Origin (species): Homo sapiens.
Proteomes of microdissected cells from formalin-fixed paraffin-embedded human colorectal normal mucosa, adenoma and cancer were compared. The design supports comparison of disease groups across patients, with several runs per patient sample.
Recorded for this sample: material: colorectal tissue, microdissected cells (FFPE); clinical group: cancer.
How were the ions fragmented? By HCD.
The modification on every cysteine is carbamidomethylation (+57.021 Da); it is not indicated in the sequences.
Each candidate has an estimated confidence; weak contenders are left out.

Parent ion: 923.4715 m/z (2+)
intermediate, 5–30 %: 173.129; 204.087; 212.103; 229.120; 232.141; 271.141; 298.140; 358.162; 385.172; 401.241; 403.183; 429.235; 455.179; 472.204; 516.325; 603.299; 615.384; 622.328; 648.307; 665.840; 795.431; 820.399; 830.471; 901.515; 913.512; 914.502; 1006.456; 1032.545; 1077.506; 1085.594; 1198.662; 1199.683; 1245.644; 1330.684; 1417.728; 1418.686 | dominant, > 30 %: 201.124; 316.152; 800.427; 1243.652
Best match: SLDLSSPNMANTVNAALK
Estimated confidence: 90%
Modifications: none
Monoisotopic mass: 1844.9302 Da
Error: -1.0 ppm
Protein match: E3 ubiquitin-protein ligase HUWE1 (HUWE1, Q7Z6Z7)
Observed mass: 1844.928 Da
Order not fixed by the main ion series: S1-L2, P7-N8, N11-T12, V13-K18
Ion assignments: {"y6+": 615.384, "y8+": 830.471, "y9+": 901.515, "y10+": 1032.545, "y12+": 1243.652, "y12++": 622.328, "y13+": 1330.684, "y13++": 665.840, "y14+": 1417.728, "b2+": 201.124, "b3+": 316.152, "b4+": 429.235, "b6+": 603.299, "b3-H2O+": 298.140, "a2+": 173.129, "a4+": 401.241, "internal-PN": 212.103, "internal-LD": 229.120, "internal-DLSS": 403.183}